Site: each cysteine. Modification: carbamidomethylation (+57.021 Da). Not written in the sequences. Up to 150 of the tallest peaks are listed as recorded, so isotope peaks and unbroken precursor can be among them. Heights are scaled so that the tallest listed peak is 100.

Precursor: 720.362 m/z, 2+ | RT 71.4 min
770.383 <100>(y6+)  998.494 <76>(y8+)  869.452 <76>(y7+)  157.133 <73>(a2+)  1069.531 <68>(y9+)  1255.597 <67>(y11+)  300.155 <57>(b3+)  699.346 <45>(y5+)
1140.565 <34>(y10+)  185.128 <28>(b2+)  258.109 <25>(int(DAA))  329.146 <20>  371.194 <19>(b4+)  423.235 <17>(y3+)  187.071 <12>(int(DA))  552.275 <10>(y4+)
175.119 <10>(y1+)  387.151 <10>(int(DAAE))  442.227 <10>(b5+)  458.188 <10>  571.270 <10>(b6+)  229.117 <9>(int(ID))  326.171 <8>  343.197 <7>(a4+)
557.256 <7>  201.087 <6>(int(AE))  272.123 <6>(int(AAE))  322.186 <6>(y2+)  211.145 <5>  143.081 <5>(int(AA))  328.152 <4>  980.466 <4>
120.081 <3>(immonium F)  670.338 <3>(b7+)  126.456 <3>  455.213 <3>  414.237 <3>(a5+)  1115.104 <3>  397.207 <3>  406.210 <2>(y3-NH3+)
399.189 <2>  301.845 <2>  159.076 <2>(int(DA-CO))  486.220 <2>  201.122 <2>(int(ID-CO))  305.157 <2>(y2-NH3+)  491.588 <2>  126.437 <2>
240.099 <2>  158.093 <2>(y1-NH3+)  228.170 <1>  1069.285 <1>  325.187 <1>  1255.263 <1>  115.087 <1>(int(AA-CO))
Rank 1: AIDAAEVAFETFR
Posterior probability: 0.99
Other possibilities: none close
Molecular formula: C65H98N16O21 | Calculated monoisotopic mass: 1438.7092 Da | Intensity explained: 90% | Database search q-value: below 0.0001

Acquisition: The sample analysed here came from Sordaria macrospora. Protein digestion was performed with trypsin.